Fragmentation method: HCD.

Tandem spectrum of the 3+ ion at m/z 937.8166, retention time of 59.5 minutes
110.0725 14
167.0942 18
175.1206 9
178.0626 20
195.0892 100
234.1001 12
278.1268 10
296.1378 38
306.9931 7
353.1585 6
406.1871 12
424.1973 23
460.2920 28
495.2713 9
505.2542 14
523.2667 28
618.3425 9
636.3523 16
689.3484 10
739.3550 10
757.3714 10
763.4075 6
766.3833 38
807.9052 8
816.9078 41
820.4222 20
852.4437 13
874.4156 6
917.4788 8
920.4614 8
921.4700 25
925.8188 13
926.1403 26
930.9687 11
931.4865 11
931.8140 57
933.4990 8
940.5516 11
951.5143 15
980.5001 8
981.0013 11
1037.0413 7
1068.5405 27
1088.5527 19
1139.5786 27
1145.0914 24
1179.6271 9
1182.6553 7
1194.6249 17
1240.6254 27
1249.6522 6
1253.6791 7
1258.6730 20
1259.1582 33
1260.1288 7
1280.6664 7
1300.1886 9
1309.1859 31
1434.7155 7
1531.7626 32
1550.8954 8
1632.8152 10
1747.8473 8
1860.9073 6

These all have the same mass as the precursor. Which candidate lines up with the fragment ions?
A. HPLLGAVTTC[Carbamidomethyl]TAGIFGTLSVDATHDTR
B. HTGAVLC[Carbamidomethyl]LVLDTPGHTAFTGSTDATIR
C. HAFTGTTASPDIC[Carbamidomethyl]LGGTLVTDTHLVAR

B
Matching b and y ions: 1 for A, 25 for B and 2 for C.

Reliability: near certain
Fragment ions:
110.07: Imm-H
167.09: GH-CO internal
175.12: y1+
195.09: GH internal
278.13: b3-H2O+
296.14: b3+
460.29: y4+
689.35: y13++
739.36: b7+
757.37: y15-H2O++
763.41: y7+
766.38: y15++
807.91: y16-H2O++
816.91: y16++
820.42: y8+
852.44: b8+
874.42: y17++
921.47: y9+
930.97: y18++
931.81: p-H2O+++
933.50: b9-H2O+
951.51: b9+
980.50: y19++
981.00: y19++ isotope
1037.04: y20++
1068.54: y10+
1139.58: y11+
1179.63: b11+
1240.63: y12+
1249.65: y24-H2O++
1280.67: b12+
1434.72: y14+
1531.76: y15+
1632.82: y16+
1747.85: y17+
1860.91: y18+